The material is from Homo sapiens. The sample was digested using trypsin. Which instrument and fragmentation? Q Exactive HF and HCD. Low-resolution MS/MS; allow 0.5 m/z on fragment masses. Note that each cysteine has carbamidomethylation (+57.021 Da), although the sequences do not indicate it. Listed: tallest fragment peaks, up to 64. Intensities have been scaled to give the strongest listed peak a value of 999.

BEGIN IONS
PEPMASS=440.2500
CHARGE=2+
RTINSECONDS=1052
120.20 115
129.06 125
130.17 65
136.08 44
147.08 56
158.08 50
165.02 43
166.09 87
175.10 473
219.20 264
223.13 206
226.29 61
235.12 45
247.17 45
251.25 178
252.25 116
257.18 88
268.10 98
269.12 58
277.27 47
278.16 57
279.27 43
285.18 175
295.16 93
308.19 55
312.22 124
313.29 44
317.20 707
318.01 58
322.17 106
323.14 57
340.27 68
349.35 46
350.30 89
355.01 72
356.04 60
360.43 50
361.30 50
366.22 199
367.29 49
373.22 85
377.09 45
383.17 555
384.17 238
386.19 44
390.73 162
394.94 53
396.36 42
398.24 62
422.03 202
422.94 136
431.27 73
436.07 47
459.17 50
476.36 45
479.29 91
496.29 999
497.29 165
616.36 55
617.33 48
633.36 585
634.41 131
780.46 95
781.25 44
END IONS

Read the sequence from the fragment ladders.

Precursor m/z = 440.2500, charge = 2+, neutral mass = 878.485 Da.

y fragments, read from the C-terminus, starting with one water and one proton (19.018):
y1 175.10: +156.08 = R
y2 312.22: +137.12 = H
y3 383.17: +70.95 = A
y4 496.29: +113.12 = L/I
y5 633.36: +137.07 = H
y6 780.46: +147.10 = F
Last y ion to whole peptide (MH+): 99.03 = V

b series, reading in from the N-terminus, initial value a proton (1.007):
b2 247.17: +246.16 = a gap (could be D + M, or F + V, or M(+15.99) + V, in either order)
b3 384.17: +137.00 = H
b4 497.29: +113.12 = L/I
From the last b ion up to MH+ less water: 364.19 = a gap (residues unknown)

The peptide that matches is VFHLAHR, with a calculated mass of 878.488 Da. The steps do not tell L from I, so the letters chosen there are not shown by the ladders.

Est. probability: 99%
Explained peaks:
m/z 120.20: F immonium
m/z 158.08: y1-NH3
m/z 175.10: y1
m/z 219.20: a2
m/z 247.17: b2
m/z 295.16: y2-NH3
m/z 312.22: y2
m/z 317.20: y5²⁺
m/z 366.22: b3-H2O or y3-NH3
m/z 383.17: y3
m/z 384.17: b3
m/z 390.73: y6²⁺
m/z 431.27: p-H2O²⁺
m/z 479.29: b4-H2O or y4-NH3
m/z 496.29: y4
m/z 497.29: b4
m/z 616.36: y5-NH3
m/z 633.36: y5
m/z 634.41: y5 isotope
m/z 780.46: y6